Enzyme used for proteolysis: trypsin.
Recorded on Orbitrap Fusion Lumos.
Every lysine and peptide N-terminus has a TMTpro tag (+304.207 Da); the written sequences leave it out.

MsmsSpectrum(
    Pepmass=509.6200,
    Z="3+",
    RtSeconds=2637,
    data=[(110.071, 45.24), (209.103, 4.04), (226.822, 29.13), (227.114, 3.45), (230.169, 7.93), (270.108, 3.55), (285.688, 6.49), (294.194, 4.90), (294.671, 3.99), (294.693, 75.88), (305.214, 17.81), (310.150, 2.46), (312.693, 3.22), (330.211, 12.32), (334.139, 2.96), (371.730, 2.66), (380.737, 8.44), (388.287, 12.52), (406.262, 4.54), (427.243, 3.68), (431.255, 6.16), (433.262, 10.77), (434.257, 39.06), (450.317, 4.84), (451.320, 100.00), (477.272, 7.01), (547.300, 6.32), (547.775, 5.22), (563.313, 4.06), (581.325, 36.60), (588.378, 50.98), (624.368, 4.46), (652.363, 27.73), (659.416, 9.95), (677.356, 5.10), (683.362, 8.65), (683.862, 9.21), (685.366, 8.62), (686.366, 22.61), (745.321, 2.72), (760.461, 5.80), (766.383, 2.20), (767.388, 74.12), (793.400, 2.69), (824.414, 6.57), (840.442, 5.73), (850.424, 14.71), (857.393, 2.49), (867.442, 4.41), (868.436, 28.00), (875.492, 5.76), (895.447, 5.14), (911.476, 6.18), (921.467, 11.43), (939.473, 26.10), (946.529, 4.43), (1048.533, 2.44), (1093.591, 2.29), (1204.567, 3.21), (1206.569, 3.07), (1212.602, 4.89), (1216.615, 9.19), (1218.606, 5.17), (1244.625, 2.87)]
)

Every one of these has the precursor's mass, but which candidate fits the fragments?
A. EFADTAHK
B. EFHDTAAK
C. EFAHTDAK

Option: A; peptide: EFADTAHK.

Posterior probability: 0.99
Annotation: imm H at 110.071, internal AH at 209.103, y2(2+) at 294.693, intact tag at 305.214, internal TAH at 310.150, y3(2+) at 330.211, internal FAD at 334.139, y4-H2O(2+) at 371.730, y4(2+) at 380.737, a1 at 406.262, b1 at 434.257, y1 at 451.320, y7(2+) at 547.300, b2-H2O at 563.313, b2 at 581.325, y2 at 588.378, a3 at 624.368, b3 at 652.363, y3 at 659.416, y4 at 760.461, b4 at 767.388, a5 at 840.442, b5-H2O at 850.424, b5 at 868.436, y5 at 875.492, a6 at 911.476, b6-H2O at 921.467, b6 at 939.473, y6 at 946.529, y7 at 1093.591